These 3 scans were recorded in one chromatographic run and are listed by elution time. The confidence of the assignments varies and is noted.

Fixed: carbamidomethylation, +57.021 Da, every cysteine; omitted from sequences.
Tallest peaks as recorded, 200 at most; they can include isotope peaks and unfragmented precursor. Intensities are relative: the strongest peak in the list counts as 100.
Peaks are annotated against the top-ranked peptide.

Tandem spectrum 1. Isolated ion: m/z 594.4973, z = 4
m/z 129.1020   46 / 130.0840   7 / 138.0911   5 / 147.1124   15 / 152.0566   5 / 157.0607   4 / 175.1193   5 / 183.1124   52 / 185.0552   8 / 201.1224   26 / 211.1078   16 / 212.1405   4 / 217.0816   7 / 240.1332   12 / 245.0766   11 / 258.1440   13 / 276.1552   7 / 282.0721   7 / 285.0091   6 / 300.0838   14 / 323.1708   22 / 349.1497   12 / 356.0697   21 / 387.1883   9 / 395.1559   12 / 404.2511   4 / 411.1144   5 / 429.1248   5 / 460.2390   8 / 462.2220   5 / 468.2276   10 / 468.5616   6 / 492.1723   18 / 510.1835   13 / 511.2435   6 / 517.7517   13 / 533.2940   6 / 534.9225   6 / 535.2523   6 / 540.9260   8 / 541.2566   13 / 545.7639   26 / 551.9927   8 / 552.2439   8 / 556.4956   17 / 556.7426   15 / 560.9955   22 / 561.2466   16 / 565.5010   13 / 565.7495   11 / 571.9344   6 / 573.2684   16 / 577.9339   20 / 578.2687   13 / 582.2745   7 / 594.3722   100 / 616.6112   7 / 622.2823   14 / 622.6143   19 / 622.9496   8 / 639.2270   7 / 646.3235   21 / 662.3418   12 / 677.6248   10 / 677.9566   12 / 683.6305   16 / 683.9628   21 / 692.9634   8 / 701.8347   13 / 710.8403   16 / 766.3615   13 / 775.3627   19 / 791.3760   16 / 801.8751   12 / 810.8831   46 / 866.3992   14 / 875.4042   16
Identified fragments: no ion series assigned
Match: not identified

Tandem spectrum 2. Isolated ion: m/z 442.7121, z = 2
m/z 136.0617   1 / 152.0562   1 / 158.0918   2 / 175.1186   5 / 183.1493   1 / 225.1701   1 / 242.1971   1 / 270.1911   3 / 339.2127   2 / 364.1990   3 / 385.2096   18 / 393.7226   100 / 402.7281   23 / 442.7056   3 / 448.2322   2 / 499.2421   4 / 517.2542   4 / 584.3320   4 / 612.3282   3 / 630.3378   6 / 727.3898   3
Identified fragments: no ion series assigned
Match: no confident match

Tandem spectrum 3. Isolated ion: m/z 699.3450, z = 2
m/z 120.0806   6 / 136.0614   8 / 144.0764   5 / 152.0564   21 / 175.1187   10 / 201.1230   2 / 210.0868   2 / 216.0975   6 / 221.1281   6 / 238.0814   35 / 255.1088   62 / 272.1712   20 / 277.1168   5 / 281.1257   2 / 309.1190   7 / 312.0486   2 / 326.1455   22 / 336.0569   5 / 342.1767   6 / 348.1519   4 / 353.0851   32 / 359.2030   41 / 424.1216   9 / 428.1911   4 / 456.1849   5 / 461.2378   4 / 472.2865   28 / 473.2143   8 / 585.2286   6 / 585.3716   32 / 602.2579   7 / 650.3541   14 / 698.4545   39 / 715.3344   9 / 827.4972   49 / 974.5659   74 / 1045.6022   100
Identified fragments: no ion series assigned
Match: no reliable match

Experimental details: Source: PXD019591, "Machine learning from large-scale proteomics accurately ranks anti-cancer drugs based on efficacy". Sample species: Homo sapiens. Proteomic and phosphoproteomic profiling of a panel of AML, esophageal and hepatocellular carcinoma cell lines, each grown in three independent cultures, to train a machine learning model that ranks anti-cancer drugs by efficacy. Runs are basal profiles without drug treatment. Conditions of this sample: material: cancer cell line. Digestion enzyme: trypsin. What were the spectra measured on? Q Exactive Plus.